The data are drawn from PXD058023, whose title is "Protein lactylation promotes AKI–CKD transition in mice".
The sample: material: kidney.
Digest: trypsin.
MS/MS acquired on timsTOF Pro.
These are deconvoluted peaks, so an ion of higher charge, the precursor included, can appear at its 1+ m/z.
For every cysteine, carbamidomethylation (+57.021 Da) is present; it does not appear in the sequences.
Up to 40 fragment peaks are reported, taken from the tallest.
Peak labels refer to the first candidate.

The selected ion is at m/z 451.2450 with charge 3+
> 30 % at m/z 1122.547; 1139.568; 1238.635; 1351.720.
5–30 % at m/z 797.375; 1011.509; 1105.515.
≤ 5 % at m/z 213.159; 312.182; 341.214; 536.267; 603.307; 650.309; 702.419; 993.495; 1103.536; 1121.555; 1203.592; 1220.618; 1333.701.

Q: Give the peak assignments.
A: 536.27 = y4, 650.31 = y5, 797.38 = y6, 1011.51 = y7, 1139.57 = y8, 1238.64 = y9, 213.16 = b2, 341.21 = b3, 702.42 = b5, 993.50 = y7-H2O, 1121.56 = y8-H2O, 1122.55 = y8-NH3, 1220.62 = y9-H2O, 1351.72 = prec

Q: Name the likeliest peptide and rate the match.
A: LVQK[hydroxyisobutyryl]FNHSHR
Confidence: 90%